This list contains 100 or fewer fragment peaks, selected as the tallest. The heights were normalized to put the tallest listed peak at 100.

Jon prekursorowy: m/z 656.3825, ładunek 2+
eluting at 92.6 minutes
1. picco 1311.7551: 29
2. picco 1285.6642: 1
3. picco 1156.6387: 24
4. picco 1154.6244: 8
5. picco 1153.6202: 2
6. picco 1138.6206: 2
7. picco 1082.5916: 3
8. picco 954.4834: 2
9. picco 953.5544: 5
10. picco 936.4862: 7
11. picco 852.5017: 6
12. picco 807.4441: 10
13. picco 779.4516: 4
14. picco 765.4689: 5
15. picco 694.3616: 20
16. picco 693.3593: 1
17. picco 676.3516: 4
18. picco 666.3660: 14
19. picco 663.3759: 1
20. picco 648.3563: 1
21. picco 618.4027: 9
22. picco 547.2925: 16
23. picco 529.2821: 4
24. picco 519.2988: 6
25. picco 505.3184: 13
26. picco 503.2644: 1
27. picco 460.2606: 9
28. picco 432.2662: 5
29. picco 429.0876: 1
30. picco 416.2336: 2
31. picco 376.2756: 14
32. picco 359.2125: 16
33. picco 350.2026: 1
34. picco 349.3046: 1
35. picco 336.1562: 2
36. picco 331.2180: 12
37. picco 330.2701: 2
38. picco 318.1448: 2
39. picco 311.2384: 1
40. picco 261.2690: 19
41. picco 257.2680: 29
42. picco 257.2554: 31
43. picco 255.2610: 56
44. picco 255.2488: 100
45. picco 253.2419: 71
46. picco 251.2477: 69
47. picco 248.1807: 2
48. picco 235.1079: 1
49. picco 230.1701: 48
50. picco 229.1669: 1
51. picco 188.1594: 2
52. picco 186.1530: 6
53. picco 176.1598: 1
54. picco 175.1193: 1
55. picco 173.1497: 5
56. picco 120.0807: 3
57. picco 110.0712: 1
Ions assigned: 376.2756 [y1], 505.3184 [y2], 618.4027 [y3], 765.4689 [y4], 852.5017 [y5], 953.5544 [y6], 359.2125 [b1], 460.2606 [b2], 547.2925 [b3], 694.3616 [b4], 807.4441 [b5], 936.4862 [b6], 529.2821 [b3-H2O], 676.3516 [b4-H2O], 331.2180 [a1], 432.2662 [a2], 519.2988 [a3], 666.3660 [a4], 779.4516 [a5], 1311.7551 [p], 318.1448 [int(TSF-H2O)], 336.1562 [int(TSF)], 120.0807 [immonium F], 230.1701 [tag ion]
Interpretation: (tmt)-ETSFIEK(tmt)
P(correct): 0.99
Modified residues: a TMT 6/10/11-plex tag on the N-terminus and a TMT 6/10/11-plex tag on K7 | Molecular formula: C54[13C]8H100N10[15N]2O18 | Precursor error: +1.3 ppm | Bond coverage: 6 of 6 | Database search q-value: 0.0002 | Source protein: NADPH--cytochrome P450 reductase (POR, A0A3Q2CN51) | Residues: 66-72 | Organism: Cyprinodon variegatus | Stretches of unproven order: none

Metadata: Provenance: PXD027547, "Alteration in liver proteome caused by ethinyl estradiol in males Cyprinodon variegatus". The sample was taken from Cyprinodon variegatus. Sample details: run type: fraction series; material: liver; sex: male; TMT mix: 5 ethinyl estradiol 100 ng/L pools and 5 solvent control (DMSO) pools; time: 7 days exposure. The protein sample was treated with trypsin for digestion. Spectrometer: LTQ Orbitrap Elite.